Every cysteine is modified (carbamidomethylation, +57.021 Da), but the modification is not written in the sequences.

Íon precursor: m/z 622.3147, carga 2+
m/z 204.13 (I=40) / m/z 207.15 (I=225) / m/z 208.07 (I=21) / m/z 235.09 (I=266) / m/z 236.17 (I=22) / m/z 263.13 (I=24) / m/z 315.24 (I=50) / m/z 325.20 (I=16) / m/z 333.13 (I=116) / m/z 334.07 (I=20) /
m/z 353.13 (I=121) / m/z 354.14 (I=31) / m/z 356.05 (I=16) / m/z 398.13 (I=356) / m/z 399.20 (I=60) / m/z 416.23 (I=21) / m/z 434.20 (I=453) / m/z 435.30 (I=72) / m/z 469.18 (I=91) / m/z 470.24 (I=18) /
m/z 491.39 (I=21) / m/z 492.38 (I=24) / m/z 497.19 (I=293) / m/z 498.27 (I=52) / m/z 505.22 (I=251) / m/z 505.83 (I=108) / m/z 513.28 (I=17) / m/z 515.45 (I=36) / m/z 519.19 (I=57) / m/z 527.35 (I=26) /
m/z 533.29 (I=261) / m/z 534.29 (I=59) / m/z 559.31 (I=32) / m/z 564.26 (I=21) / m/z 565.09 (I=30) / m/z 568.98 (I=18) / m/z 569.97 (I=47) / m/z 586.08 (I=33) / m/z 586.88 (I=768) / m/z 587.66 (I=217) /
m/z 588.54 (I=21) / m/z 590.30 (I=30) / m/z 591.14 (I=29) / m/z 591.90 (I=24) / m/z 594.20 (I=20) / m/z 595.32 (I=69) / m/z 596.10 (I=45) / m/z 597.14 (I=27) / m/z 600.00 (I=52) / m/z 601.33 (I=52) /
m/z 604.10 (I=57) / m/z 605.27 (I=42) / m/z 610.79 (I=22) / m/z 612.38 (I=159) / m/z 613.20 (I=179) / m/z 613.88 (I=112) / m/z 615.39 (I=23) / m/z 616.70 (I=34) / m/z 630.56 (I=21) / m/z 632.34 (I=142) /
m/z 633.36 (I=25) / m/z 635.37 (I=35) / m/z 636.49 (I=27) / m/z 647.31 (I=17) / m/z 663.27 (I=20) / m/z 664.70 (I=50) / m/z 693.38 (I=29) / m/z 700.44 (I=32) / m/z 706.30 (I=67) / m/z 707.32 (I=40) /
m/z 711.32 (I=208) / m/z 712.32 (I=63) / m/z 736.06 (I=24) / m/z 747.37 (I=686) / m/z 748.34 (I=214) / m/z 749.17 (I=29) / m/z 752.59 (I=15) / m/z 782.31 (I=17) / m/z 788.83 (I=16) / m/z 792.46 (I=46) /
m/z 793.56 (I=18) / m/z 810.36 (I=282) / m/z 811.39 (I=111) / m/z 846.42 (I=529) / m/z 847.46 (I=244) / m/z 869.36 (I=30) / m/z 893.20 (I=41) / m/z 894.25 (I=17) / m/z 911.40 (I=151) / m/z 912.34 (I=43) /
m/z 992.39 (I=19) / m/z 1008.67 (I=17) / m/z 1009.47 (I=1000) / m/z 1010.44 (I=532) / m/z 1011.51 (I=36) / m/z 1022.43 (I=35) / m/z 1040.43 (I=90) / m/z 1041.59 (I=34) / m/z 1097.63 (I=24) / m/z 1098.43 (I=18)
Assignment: AYYVDVVTEGK
Chance of being right: 0.99
PTMs: none | Monoisotopic mass: 1242.6132 Da | Mass error: +1.3 ppm | Explained intensity: 79% | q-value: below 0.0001 | Observed mass: 1242.615 Da | Order taken from the database: none
Fragment matches: y2 +GK (204.13) | y3 +E (333.13) | y4 +T (434.20) | y5 +V (533.29) | y6 +V (632.34) | y7 +D (747.37) | y8 +V (846.42) | y9 +Y (1009.47) | y9++ (505.22) | y10++ +Y (586.88) | b2 +AY (235.09) | b3 +Y (398.13) | b4 +V (497.19) | b5 +D (612.38) | b6 +V (711.32) | b7 +V (810.36) | b8 +T (911.40) | b9 +E (1040.43) | b10 +G (1097.63) | y3-H2O (315.24) | y4-H2O (416.23) | y6-NH3 (615.39) | b5-H2O (594.20) | b6-H2O (693.38) | b7-H2O (792.46) | b9-H2O (1022.43) | a2 (207.15) | a4 (469.18) | prec-H2O++ (613.20) | b3 iso1 (399.20) | y4 iso1 (435.30) | b4 iso1 (498.27) | y5 iso1 (534.29) | y6 iso1 (633.36) | b6 iso1 (712.32) | y7 iso1 (748.34) | b7-H2O iso1 (793.56) | b7 iso1 (811.39) | y8 iso1 (847.46) | b8 iso1 (912.34) | y9 iso1 (1010.44) | b9 iso1 (1041.59) | b10 iso1 (1098.43)

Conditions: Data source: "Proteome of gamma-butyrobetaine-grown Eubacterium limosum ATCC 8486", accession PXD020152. Sample origin: Eubacterium limosum. Conditions of this sample: strain: ATCC 8486; genome: CP019962.1; material: cells; treatment: gamma-butyrobetaine as growth substrate; dose: 50 mM; medium: defined anaerobic low salt medium. The protein sample was treated with trypsin for digestion. Run on Orbitrap Fusion. Fragment masses are of low resolution, good to about 0.5 m/z.